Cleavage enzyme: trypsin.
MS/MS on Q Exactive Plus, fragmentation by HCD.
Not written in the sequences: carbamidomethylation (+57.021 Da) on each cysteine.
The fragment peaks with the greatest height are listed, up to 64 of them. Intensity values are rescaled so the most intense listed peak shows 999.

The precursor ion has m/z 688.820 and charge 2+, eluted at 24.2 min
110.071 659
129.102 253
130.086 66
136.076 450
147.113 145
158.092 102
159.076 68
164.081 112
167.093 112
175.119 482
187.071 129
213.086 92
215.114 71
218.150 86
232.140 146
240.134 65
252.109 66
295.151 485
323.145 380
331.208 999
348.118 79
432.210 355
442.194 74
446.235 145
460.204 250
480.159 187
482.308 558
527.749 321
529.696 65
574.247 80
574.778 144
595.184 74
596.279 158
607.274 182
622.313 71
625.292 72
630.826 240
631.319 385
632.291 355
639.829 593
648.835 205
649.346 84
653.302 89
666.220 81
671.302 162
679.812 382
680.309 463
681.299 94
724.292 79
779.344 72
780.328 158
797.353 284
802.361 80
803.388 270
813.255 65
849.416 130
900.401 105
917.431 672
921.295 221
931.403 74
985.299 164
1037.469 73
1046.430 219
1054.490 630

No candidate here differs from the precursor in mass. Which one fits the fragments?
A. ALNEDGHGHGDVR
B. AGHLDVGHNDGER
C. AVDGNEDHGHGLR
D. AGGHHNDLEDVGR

Answer: D

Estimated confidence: 99%
Fragment matches: immonium H 110.071, a3 158.092, y1 175.119, y2-NH3 215.114, y2 232.140, int. HN 252.109, a4 295.151, b4 323.145, y3 331.208, a5 432.210, b5-H2O 442.194, y4 446.235, b5 460.204, y9++ 527.749, b6 574.247, y10++ 596.279, y12++ 653.302, precursor-H2O++ 679.812, precursor-NH3++ 680.309, b8 802.361, y7 803.388, y8-NH3 900.401, y8 917.431, b9 931.403, y9-NH3 1037.469, b10 1046.430, y9 1054.490